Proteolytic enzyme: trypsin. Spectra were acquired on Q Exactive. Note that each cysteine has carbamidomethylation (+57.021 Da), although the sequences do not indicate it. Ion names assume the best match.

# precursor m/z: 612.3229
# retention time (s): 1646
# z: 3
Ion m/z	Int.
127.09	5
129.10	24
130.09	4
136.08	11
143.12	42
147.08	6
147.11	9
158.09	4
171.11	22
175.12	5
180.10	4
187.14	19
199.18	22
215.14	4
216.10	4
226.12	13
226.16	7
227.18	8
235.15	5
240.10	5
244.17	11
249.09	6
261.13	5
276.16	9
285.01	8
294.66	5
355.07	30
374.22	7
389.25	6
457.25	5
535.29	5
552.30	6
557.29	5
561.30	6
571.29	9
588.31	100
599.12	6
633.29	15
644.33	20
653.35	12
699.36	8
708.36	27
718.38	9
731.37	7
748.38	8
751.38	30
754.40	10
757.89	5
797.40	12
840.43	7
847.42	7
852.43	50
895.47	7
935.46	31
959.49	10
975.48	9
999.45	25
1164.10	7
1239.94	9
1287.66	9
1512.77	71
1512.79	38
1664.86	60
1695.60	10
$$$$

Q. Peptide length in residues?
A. 17 residues.

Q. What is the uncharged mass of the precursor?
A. The expression (m/z − 1.00728) × 3 evaluates to 1833.947 Da.

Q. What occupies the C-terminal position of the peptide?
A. The residue is lysine (K).

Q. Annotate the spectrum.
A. {"147.11": "y1", "276.16": "y2", "389.25": "y3", "552.30": "y4", "653.35": "y5", "754.40": "y6", "718.38": "y12 2+", "797.40": "y14 2+", "1664.86": "y15", "171.11": "b2", "129.10": "y1-H2O", "130.09": "y1-NH3", "143.12": "a2", "136.08": "imm Y"}

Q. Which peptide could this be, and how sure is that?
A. AVATGPKQQEATTYLEK (prob. 0.99)

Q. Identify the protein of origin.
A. Proteasome subunit alpha type (SCL1, A0A1D8PJ20), residues 166 to 182.

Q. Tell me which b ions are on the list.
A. b2.

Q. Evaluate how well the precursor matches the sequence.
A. From the calculated m/z, 612.3230, an error of -0.2 ppm follows.